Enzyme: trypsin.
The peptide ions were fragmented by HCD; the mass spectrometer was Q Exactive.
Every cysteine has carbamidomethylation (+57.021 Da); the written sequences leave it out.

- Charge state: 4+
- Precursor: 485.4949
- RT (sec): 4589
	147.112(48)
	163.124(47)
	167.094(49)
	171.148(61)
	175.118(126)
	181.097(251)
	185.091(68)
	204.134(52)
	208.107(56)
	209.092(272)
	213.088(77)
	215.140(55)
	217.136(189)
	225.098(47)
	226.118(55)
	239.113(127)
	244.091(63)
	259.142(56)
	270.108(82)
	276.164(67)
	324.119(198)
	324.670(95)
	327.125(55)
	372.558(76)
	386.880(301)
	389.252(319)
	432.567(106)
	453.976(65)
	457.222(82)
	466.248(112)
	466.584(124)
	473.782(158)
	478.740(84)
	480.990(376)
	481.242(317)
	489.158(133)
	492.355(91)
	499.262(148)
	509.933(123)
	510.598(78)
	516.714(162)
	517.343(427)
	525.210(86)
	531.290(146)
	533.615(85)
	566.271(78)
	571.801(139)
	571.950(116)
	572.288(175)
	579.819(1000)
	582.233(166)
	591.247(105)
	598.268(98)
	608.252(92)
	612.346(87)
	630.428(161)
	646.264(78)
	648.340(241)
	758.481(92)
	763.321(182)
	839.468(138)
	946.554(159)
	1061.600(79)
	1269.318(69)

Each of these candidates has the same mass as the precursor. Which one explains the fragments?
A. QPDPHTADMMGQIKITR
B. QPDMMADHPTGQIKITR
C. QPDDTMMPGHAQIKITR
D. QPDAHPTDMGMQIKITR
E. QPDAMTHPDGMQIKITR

E. Totals of matched b and y ions: 12 for A, 10 for B, 10 for C, 13 for D and 19 for E.

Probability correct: 0.99
Identified fragments:
y1+	175.118
int PD-CO	185.091
b2-H2O+	208.107
b2-NH3+	209.092
int PD	213.088
int IT	215.140
b2+	226.118
int TH	239.113
y2-NH3+	259.142
int PDG	270.108
y2+	276.164
b3-NH3+	324.119
y10+++	386.880
y3+	389.252
y11+++	432.567
y12+++	466.248
y12+++ 13C	466.584
y8++	473.782
prec-H2O++++	480.990
prec-NH3++++	481.242
y13+++	509.933
b10-H2O++	516.714
y4+	517.343
b5-H2O+	525.210
y9++	531.290
y14+++	533.615
y15+++	571.950
y15+++ 13C	572.288
y10++	579.819
b11-H2O++	582.233
b11++	591.247
y5+	630.428
b12-H2O++	646.264
y11++	648.340
y6+	758.481
b7-H2O+	763.321
y8+	946.554